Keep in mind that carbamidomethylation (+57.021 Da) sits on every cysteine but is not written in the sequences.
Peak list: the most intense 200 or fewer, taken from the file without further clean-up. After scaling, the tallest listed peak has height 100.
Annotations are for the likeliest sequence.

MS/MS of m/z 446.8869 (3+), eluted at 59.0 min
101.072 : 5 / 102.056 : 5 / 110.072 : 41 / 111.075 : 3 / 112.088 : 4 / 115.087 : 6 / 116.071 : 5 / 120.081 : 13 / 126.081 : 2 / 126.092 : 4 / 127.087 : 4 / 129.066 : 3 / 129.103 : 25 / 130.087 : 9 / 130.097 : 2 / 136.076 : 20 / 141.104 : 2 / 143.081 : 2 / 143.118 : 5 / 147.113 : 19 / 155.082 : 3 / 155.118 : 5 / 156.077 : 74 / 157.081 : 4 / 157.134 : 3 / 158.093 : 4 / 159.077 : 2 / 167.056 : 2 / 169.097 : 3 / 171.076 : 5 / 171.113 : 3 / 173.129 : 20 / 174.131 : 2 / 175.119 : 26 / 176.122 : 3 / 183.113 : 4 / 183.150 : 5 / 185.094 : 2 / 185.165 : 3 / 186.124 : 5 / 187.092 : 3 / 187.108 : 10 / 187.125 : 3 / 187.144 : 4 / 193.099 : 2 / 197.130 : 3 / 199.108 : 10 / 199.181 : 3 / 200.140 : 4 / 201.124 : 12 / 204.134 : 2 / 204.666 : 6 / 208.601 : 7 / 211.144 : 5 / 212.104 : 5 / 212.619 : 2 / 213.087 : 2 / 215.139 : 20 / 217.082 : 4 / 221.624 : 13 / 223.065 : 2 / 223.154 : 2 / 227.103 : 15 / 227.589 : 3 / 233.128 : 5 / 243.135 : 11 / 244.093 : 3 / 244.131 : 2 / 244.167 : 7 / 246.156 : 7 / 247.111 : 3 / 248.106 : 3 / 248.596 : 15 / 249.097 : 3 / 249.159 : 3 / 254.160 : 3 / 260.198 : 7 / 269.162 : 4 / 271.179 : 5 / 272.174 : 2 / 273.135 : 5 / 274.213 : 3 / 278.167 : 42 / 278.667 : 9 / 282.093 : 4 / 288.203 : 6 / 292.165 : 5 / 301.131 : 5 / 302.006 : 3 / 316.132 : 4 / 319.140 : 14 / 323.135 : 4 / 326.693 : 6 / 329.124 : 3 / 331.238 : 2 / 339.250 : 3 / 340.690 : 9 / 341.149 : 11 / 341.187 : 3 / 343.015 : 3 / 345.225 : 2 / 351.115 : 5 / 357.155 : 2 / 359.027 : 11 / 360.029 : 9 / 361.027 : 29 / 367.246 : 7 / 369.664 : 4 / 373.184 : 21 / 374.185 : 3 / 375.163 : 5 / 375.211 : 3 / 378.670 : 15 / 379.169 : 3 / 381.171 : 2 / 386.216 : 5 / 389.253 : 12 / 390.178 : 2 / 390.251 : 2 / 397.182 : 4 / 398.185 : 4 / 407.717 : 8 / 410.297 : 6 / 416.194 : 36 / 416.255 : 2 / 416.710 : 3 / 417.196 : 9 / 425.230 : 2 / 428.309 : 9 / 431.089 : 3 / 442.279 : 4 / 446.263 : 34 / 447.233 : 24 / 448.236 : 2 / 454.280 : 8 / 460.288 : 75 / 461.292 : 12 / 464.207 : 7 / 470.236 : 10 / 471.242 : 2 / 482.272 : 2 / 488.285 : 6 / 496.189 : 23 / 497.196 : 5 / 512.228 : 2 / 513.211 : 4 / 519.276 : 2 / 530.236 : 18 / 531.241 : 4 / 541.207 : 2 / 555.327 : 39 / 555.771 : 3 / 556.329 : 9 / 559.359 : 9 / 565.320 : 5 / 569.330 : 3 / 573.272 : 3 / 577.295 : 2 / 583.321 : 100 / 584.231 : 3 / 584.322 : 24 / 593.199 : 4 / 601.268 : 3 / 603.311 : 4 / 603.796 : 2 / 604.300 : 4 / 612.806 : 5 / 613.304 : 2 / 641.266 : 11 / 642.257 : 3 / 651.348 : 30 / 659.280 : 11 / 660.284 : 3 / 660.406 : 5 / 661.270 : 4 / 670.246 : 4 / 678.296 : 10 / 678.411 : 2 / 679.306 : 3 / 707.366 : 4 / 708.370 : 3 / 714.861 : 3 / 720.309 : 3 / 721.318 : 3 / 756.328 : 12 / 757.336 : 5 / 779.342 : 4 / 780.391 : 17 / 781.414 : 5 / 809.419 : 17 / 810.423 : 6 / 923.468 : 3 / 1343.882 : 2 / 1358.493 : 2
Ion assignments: 156.077 [y1], 319.140 [y2], 416.194 [y3], 208.601 [y3 2+], 530.236 [y4], 659.280 [y5], 756.328 [y6], 378.670 [y6 2+], 217.082 [b2], 373.184 [b3], 470.236 [b4], 583.321 [b5], 292.165 [b5 2+], 340.690 [b6 2+], 809.419 [b7], 923.468 [b8], 301.131 [y2-H2O], 398.185 [y3-H2O], 512.228 [y4-H2O], 513.211 [y4-NH3], 641.266 [y5-H2O], 642.257 [y5-NH3], 369.664 [y6-H2O 2+], 555.327 [a5], 323.135 [internal PEN-H2O], 341.149 [internal PEN], 367.246 [internal RPL], 482.272 [internal DRPL], 102.056 [imm. E], 110.072 [imm. H], 112.088 [imm. R-NH3], 136.076 [imm. Y], 111.075 [imm. H isotope], 157.081 [y1 isotope], 374.185 [b3 isotope], 379.169 [y6 2+ isotope], 417.196 [y3 isotope], 471.242 [b4 isotope], 531.241 [y4 isotope], 556.329 [a5 isotope], 584.322 [b5 isotope], 660.284 [y5 isotope], 757.336 [y6 isotope], 810.423 [b7 isotope]
Interpretation: TDRPLPENPYH - 0.99
Modified residues: none; Formula: C59H87N17O19; Theoretical neutral mass: 1337.6364 Da; Mass error: +1.8 ppm; Bonds covered: 9 of 10; Precursor neutral mass: 1337.639 Da; Cleavage: one end was not made by the enzyme

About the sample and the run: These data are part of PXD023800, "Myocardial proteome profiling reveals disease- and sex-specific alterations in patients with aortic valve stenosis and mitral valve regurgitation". Sample origin: Homo sapiens. Conditions of this sample: run type: pooled QC; method: Q Exactive HF-X, label-free data-dependent acquisition, unfractionated. Protein cleavage by trypsin. Ions fragmented via HCD.